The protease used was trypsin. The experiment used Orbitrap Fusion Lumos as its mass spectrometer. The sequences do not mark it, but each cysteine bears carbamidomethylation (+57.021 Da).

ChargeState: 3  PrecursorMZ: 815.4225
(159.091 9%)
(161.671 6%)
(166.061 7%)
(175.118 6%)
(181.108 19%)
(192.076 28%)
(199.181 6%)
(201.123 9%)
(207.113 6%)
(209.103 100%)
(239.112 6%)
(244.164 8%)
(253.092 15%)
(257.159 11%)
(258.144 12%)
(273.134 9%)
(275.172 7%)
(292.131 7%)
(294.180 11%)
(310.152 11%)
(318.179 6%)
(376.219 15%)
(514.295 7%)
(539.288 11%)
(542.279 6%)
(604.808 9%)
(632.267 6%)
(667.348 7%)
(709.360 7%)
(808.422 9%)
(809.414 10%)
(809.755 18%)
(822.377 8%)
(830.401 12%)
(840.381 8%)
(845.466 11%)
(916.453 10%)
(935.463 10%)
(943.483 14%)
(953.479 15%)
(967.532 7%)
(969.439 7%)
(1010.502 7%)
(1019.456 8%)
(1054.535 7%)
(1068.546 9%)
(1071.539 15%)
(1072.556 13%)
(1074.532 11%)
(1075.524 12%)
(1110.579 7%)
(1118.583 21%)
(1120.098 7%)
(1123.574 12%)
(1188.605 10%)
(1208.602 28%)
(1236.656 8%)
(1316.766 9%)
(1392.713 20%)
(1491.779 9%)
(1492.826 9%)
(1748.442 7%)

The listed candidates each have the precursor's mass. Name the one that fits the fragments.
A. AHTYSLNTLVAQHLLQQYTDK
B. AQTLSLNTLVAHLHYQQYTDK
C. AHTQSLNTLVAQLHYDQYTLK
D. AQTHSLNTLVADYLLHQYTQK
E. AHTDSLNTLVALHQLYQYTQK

E, i.e. AHTDSLNTLVALHQLYQYTQK. Matches (b and y ions) = 3 for A, 2 for B, 3 for C, 6 for D and 18 for E.

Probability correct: 99%
Peak identities:
b2 209.103
y9 1208.602
y19^2 1118.583
y11 1392.713
a2 181.108
precursor-NH3^3 809.755
y3 376.219
y8 1071.539
b9 953.479
y7 943.483
y6 830.401
y2-NH3 258.144
b11 1123.574
y4 539.288
b3 310.152
y2-H2O 257.159
b9-H2O 935.463
precursor-H2O^3 809.414
y12 1491.779
y9^2 604.808
internal-SL 201.123
b12 1236.656
b8-H2O 822.377
b8 840.381
y2 275.172
y8-NH3 1054.535
internal-YQ 292.131
y5 667.348
internal-HT 239.112